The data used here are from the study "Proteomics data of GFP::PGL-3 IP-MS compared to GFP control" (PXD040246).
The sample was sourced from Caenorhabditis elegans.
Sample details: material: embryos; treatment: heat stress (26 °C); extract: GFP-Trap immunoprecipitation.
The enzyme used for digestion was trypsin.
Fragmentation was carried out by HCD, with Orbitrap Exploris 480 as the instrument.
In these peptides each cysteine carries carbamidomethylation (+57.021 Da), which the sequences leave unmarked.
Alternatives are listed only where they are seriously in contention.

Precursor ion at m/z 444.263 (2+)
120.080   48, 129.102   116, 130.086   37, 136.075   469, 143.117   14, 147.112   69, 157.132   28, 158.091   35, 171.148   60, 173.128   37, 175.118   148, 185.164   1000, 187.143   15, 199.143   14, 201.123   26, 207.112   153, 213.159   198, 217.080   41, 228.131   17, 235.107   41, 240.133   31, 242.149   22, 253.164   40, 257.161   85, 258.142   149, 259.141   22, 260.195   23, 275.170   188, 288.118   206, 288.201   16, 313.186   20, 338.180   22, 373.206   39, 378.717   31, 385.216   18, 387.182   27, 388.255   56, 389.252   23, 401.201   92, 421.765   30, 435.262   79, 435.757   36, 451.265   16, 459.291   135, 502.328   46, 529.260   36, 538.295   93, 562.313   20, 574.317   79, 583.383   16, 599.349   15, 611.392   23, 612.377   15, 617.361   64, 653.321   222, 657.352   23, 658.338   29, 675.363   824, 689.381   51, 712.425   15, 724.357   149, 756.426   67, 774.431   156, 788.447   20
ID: LVTDAIQK, 0.99
Elemental formula: C39H70N10O13
Calculated mass: 886.5124 Da
Explained intensity: 63%
Backbone bonds with an ion: 7 of 7
Source protein: Serine/threonine-protein kinase VRK1 (vrk-1, Q19848)
Protein positions: 312-319
Observed mass: 886.511 Da
Stretches of unproven order: none
Interpreted peaks: 129.102: y1-H2O, 130.086: y1-NH3, 147.112: y1, 173.128: internal VT-CO, 185.164: a2, 201.123: internal VT, 213.159: b2, 217.080: internal TD, 242.149: internal IQ, 257.161: y2-H2O, 258.142: y2-NH3, 275.170: y2, 288.118: internal TDA, 313.186: internal AIQ, 378.717: y7-H2O++, 387.182: internal VTDA, 388.255: y3, 401.201: internal TDAI, 459.291: y4, 574.317: y5, 657.352: y6-H2O, 658.338: y6-NH3, 675.363: y6, 756.426: y7-H2O, 774.431: y7